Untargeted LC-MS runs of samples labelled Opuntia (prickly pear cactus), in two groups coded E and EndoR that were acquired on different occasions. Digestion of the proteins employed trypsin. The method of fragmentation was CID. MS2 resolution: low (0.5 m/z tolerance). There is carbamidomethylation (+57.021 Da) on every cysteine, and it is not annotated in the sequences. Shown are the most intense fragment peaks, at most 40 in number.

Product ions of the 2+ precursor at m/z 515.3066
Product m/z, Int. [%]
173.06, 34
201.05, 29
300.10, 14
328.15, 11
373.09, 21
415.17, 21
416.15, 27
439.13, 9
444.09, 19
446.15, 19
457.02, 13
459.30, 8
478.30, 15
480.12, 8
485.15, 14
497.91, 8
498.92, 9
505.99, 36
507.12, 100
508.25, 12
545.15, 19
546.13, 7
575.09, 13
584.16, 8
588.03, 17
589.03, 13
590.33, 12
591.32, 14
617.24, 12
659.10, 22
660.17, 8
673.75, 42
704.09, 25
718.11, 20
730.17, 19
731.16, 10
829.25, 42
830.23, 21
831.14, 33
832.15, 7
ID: TVVNAVSLAR
Conf.: probable
Modifications: none
Calculated monoisotopic mass: 1028.5978 Da
Matched intensity: 50%
Measured neutral mass: 1028.599 Da
Assignments: 507.12 precursor-NH3++ | 829.25 y8 | 505.99 precursor-H2O++ | 173.06 a2 | 201.05 b2 | 415.17 y8++ | 830.23 y8 isotope | 730.17 y7 | 446.15 y4 | 545.15 y5 | 300.10 b3 | 485.15 b5 | 731.16 y7 isotope | 584.16 b6 | 546.13 y5 isotope